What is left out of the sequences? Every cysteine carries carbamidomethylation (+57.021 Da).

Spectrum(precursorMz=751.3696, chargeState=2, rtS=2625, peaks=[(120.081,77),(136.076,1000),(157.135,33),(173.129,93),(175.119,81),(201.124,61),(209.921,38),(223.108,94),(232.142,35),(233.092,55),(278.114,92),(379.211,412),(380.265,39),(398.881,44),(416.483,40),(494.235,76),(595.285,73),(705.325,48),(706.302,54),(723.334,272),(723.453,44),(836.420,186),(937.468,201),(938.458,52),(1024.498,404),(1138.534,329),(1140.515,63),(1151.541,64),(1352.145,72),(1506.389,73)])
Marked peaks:
120.08 → F immonium
136.08 → Y immonium
173.13 → a2
175.12 → y1
201.12 → b2
232.14 → y2
278.11 → int. YN
379.21 → y3
494.24 → y4
595.29 → y5
705.33 → y6-H2O
706.30 → y6-NH3
723.33 → y6
836.42 → y7
937.47 → y8
1024.50 → y9
1138.53 → y10
Best hit: LSYNSTLQTDFGR
Confidence: 0.99
Modifications: none
Chemical formula: C65H100N18O23
Theoretical neutral mass: 1500.7209 Da
Share of listed intensity explained: 83%
Bond coverage: 11 of 12
From protein: NHL repeat-containing protein (TPE_1926, S5ZVR2)
Position in protein: 651-663
Measured neutral mass: 1500.725 Da
Order not fixed by the main ion series: L1-S2

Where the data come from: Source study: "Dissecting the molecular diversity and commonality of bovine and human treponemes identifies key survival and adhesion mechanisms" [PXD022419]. Proteolysis: trypsin. The instrument used was Q Exactive.